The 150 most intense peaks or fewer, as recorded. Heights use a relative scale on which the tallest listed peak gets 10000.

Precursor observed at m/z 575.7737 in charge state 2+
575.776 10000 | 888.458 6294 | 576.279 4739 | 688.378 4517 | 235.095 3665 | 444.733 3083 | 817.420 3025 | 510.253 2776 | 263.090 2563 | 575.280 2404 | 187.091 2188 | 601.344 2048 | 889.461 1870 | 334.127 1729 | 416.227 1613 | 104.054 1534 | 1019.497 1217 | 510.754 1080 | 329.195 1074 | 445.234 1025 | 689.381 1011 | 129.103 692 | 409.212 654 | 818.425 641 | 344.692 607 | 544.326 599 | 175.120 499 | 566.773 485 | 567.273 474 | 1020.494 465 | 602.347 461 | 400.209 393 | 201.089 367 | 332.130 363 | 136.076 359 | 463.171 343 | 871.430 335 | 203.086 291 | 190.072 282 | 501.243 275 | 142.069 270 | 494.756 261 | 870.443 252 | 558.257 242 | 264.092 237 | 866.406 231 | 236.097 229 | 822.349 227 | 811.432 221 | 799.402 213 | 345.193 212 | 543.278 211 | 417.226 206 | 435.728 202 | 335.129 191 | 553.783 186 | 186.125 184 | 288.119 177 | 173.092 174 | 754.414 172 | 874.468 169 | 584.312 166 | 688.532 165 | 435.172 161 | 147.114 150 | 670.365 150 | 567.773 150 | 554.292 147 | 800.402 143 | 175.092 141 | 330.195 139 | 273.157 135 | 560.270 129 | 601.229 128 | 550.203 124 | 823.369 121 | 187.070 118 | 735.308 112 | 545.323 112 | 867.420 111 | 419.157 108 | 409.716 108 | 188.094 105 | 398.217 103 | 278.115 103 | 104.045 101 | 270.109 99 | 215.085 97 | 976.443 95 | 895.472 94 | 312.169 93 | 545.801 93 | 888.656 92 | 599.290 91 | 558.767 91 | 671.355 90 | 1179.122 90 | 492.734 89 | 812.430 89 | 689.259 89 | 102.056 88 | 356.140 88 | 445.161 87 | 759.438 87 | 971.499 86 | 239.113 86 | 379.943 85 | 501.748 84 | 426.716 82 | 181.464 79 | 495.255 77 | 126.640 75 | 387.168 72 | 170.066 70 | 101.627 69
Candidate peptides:
1. MMAESGKSPGR	0.99
Modified residues: none
Calculated monoisotopic mass: 1149.5271 Da
Matched intensity: 85%
Precursor neutral mass: 1149.533 Da
Residues whose order the peaks leave open: P9-G10
Annotation:
mz,ion
102.056,imm E
104.054,imm M
173.092,int. AE-CO
175.092,int. MA-CO
175.120,y1
186.125,int. GK
201.089,int. AE
203.086,int. MA
235.095,a2
236.097,a2 isotope
263.090,b2
264.092,b2 isotope
270.109,int. AES-H2O
273.157,int. SGK
288.119,int. AES
312.169,y3-NH3
329.195,y3
332.130,int. MAE
334.127,b3
335.129,b3 isotope
344.692,y7++
345.193,y7++ isotope
398.217,y4-H2O
400.209,y8-H2O++
409.212,y8++
409.716,y8++ isotope
416.227,y4
417.226,y4 isotope
435.172,a4
435.728,y9-H2O++
444.733,y9++
445.161,b4-H2O
445.234,y9++ isotope
463.171,b4
501.243,y10-H2O++
501.748,y10-H2O++ isotope
510.253,y10++
510.754,y10++ isotope
544.326,y5
550.203,b5
566.773,prec-H2O++
567.273,prec-H2O++ isotope
567.773,prec-H2O++ 2nd isotope
575.776,prec++
576.279,prec++ isotope
584.312,y6-NH3
601.344,y6
602.347,y6 isotope
670.365,y7-H2O
671.355,y7-NH3
688.378,y7
689.381,y7 isotope
799.402,y8-H2O
800.402,y8-H2O isotope
817.420,y8
818.425,y8 isotope
822.349,b8
870.443,y9-H2O
871.430,y9-NH3
888.458,y9
889.461,y9 isotope
1019.497,y10
1020.494,y10 isotope

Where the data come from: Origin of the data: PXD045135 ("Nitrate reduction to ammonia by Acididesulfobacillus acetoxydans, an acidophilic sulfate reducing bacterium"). The biological source of the sample is Acididesulfobacillus acetoxydans. Acididesulfobacillus acetoxydans, an acidophilic sulfate reducer, was grown with nitrate or sulfate as electron acceptor to find enzymes of dissimilatory nitrate reduction to ammonium. Comparative proteomics of four biological replicates per condition was performed. Protein digestion was performed with trypsin. Instrument: Orbitrap Exploris 480, HCD.